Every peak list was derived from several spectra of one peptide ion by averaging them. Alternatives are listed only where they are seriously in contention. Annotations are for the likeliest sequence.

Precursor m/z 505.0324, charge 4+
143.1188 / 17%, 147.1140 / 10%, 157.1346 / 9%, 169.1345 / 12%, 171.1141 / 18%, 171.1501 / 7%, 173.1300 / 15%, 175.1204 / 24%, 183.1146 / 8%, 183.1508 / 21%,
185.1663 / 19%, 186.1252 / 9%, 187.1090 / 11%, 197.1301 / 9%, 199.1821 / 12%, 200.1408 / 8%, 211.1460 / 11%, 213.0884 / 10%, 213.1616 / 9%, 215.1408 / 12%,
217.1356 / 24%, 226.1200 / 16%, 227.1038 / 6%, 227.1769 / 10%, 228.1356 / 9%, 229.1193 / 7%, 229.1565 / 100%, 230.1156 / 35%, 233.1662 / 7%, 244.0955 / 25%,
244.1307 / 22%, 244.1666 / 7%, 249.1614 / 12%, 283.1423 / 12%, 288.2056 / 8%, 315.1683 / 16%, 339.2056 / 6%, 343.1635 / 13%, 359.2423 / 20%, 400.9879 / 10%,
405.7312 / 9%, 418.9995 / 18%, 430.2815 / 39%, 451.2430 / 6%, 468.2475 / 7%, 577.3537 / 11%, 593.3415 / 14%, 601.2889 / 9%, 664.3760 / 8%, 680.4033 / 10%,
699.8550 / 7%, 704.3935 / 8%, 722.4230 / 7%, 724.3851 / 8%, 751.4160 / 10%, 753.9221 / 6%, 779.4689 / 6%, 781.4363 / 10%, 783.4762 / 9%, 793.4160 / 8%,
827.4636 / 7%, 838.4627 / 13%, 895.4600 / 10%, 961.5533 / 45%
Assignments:
- y1, 175.12
- b3, 244.10
- y2, 288.21
- a4, 315.17
- b4, 343.16
- y3, 359.24
- y4, 430.28
- y5, 577.35
- y6, 664.38
- y7, 751.42
- y15²⁺, 781.44
- y9, 961.55
Matches:
- AGDVITSLNGKPISSFAALR (99%)

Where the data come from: The biological material was derived from Escherichia coli. How were the ions fragmented? By HCD.